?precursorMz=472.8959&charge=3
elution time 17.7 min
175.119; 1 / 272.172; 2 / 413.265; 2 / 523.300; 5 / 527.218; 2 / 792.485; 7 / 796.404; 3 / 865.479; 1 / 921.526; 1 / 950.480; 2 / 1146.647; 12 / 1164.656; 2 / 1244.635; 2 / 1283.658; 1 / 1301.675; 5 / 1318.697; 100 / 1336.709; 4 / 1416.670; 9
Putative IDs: {"GDS[Phospho]RELRPGPPR": "99%"}
Precursor error: -0.8 ppm; From protein: LOW QUALITY PROTEIN: nuclear receptor coactivator 5-like (LOC113104908, A0A6P6PNN6); Precursor neutral mass: 1415.666 Da; Order not fixed by the main ion series: G1-D2, S3-R4, L6-R7, P8-P10
Explained peaks: 175.119 (y1); 272.172 (y2); 523.300 (y5); 527.218 (b5-98); 792.485 (y7); 796.404 (b7-98); 921.526 (y8); 950.480 (b9-98); 1146.647 (y10-98); 1244.635 (y10); 1416.670 (parent)

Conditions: The material is from Carassius carassius. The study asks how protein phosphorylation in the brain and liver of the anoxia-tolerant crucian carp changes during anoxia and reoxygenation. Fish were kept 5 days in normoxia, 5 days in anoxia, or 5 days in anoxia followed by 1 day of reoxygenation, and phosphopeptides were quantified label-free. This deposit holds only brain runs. The sample: material: brain; extract: phosphopeptides (TiO2 enrichment). Cleavage enzyme: trypsin. Instrument for these spectra: Q Exactive.